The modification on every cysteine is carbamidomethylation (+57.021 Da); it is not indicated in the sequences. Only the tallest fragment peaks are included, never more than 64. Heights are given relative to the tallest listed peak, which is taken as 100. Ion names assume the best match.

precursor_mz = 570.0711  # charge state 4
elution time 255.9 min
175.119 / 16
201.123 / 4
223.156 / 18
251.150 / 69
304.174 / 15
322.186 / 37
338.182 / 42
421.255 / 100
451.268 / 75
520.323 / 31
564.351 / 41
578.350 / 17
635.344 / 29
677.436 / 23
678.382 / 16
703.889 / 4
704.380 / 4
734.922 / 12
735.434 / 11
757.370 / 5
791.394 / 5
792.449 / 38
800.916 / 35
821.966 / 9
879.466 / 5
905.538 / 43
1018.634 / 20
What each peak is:
175.119  y1 +R
338.182  y2 +Y
451.268  y3 +I
564.351  y4 +L
677.436  y5 +L
792.449  y6 +D
905.538  y7 +L
1018.634  y8 +L
578.350  y9 2+ +H
678.382  y11 2+ +EA
734.922  y12 2+ +I
821.966  y14 2+ +SS
879.466  y15 2+ +D
251.150  b2 +HL
322.186  b3 +A
421.255  b4 +V
520.323  b5 +V
635.344  b6 +D
800.916  b15 2+
304.174  b3-H2O
704.380  b7-H2O
791.394  b8-H2O
223.156  a2
201.123  internal SI
Interpretation: HLAVVDSSIEAHLLDLLIYR
How sure: 99%
PTMs: none | Formula: C104H169N27O30 | Calculated monoisotopic mass: 2276.2529 Da | Organism: Pseudomonas putida | Measured neutral mass: 2276.255 Da

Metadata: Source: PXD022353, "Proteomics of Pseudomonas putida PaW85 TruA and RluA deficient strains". The biological material was derived from Pseudomonas putida KT2440. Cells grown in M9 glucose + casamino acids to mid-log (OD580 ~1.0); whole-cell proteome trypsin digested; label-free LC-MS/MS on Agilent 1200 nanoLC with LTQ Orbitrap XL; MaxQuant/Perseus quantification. Sample details: strain: PaW85 (KT2440 isogenic); material: whole cells; genotype: rluA deletion; medium: M9 glucose + casamino acids; time: mid-log phase. Proteins were proteolysed with trypsin. Analysis was carried out on LTQ Orbitrap XL.